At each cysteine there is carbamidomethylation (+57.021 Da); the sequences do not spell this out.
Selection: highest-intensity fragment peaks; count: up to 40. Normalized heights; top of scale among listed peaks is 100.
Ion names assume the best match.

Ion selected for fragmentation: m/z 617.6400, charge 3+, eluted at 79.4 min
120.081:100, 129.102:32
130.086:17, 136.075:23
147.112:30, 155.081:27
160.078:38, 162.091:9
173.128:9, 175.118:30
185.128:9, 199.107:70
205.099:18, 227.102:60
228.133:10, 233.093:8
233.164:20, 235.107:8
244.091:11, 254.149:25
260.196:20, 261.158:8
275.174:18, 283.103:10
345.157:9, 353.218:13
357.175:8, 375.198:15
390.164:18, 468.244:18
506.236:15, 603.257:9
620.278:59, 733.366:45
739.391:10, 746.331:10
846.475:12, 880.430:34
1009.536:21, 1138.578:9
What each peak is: 120.081 -> F immonium, 175.118 -> y1, 205.099 -> a2, 233.093 -> b2, 254.149 -> int. PGV, 353.218 -> int. PGVV, 375.198 -> y3, 468.244 -> int. PGVVD, 506.236 -> y4, 603.257 -> y5-17, 620.278 -> y5, 733.366 -> y6, 880.430 -> y7
Interpretation: MTPGVVDTGLFINMAER, good
Modifications: none
Elemental formula: C80H131N21O25S2
Protein match: Ribose-5-phosphate isomerase (Rpia, P47968)
Location: 270-286
Taxon: Mus musculus
Neutral mass: 1849.898 Da
Order taken from the database: M1-T2, P3-L10, A15-E16

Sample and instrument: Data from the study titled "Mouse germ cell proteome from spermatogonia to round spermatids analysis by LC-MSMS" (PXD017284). Taxonomy: Mus musculus. Proteins were proteolysed with trypsin. MS/MS on Q Exactive HF, fragmentation by HCD.